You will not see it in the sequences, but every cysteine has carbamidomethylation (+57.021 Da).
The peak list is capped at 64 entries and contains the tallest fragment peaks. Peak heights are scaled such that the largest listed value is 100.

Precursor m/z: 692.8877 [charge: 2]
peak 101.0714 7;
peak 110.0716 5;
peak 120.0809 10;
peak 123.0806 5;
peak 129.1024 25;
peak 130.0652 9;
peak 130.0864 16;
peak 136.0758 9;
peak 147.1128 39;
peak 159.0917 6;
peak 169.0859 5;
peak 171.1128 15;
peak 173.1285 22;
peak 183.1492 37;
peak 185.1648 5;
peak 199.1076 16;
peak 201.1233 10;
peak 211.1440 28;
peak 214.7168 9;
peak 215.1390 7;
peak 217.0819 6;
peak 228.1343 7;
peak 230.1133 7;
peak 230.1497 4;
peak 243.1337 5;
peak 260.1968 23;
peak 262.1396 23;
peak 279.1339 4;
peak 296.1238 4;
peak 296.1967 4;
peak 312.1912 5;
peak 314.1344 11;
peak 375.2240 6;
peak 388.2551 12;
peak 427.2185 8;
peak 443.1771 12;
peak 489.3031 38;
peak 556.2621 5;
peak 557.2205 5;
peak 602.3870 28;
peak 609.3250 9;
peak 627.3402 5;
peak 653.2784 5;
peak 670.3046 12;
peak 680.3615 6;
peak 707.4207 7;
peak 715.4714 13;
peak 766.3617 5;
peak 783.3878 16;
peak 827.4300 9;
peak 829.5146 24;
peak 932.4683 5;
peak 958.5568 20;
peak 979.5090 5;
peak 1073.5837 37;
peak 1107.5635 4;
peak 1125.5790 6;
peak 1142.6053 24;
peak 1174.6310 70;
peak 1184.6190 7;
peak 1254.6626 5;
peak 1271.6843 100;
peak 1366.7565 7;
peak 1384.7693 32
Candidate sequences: {"LPTDENLLTQIK": "confident, 99%"}
Chemical formula: C61H105N15O21; Explained intensity: 77%; Bonds covered: 11 of 11; Protein: Eukaryotic translation initiation factor 5A (LOC104225819, A0A1U7W7J5); Protein positions: 117-128; Neutral mass: 1383.761 Da
Peak identities: 1271.6843 -> y11+, 1174.6310 -> y10+, 147.1128 -> y1+, 489.3031 -> y4+, 183.1492 -> a2+, 1073.5837 -> y9+, 1384.7693 -> p+, 602.3870 -> y5+, 211.1440 -> b2+, 129.1024 -> y1-H2O+, 829.5146 -> y7+, 260.1968 -> y2+, 958.5568 -> y8+, 199.1076 -> int. PT, 130.0864 -> y1-NH3+, 783.3878 -> b7+, 171.1128 -> int. PT-CO, 715.4714 -> y6+, 388.2551 -> y3+, 670.3046 -> b6+, 443.1771 -> int. PTDE, 314.1344 -> int. PTD, 427.2185 -> b4+, 228.1343 -> int. NL, 215.1390 -> int. LT, 101.0714 -> imm. Q, 230.1133 -> int. TQ, 1125.5790 -> b10+, 217.0819 -> int. TD, 556.2621 -> b5+, 557.2205 -> int. PTDEN, 979.5090 -> b9-H2O+, 312.1912 -> b3+, 766.3617 -> b7-NH3+, 653.2784 -> b6-NH3+, 1254.6626 -> y11-NH3+, 627.3402 -> y11-H2O++, 296.1238 -> int. PTD-H2O, 1107.5635 -> b10-H2O+

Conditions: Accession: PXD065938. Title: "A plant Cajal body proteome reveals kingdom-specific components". Sample organism: Nicotiana benthamiana. Sample details: material: leaf; extract: streptavidin-enriched biotinylated proteins; treatment: biotin labelling; method: Q Exactive HF, top7; pooled peak list. Protease for the digest: trypsin. Where isotope peaks gave a fragment's charge, it was converted to its singly charged m/z.